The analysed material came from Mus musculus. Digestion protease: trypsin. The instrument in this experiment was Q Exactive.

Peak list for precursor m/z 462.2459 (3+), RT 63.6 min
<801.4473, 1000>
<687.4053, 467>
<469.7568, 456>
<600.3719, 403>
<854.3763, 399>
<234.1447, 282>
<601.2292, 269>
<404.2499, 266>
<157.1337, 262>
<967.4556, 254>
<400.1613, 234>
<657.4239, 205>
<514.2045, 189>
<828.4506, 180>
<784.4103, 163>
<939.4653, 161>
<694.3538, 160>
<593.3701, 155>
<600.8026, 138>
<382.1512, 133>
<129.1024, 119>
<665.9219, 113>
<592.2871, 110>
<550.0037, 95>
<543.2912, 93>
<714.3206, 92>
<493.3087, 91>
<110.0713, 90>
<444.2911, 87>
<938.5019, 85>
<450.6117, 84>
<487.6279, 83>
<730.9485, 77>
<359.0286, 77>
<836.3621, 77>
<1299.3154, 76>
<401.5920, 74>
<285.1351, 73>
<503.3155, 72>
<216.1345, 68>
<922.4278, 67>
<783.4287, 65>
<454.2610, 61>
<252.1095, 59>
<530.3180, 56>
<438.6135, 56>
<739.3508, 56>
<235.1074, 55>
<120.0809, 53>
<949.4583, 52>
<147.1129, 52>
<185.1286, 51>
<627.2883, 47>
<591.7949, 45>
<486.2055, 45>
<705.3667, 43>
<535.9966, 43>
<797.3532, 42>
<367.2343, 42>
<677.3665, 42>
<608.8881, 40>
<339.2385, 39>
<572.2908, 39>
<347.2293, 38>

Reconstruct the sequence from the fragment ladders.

A precursor at m/z 462.2459 with charge 3+ means a neutral mass of 1383.716 Da.

The y-ion series, read from the C-terminus, with a start of 19.018 (water plus a proton):
y1 147.1129: +128.0951 = K
y2 234.1447: +87.0318 = S
y3 347.2293: +113.0846 = L/I
y4 404.2499: +57.0206 = G
y5 503.3155: +99.0656 = V
y6 600.3719: +97.0564 = P
y7 687.4053: +87.0334 = S
y8 801.4473: +114.0420 = N
y9 938.5019: +137.0546 = H
Subtracting the last y ion from MH+: 446.22 = a gap that this step does not resolve

Reading, N- to C-terminus: <gap 446.22>HNSPVGLSK (unresolved stretches are given as masses). L is written for L/I.

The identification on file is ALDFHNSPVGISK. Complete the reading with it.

Gap 446.22 -> ALDF (446.217)
Its calculated mass is 1383.715 Da, and the precursor gives 1383.716.

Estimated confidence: 99%
Annotated peaks:
immonium H 110.07
immonium F 120.08
y1-H2O 129.10
y1 147.11
a2 157.13
b2 185.13
y2-H2O 216.13
y2 234.14
internal HN 252.11
internal FH 285.14
y3 347.23
internal PVGI 367.23
internal DFH 400.16
y4 404.25
y9^2 469.76
y5 503.32
internal DFHN 514.20
y10^2 543.29
y11-H2O^2 591.79
y11-NH3^2 592.29
y6 600.37
y11^2 600.80
y7 687.41
y8-H2O 783.43
y8 801.45
y9 938.50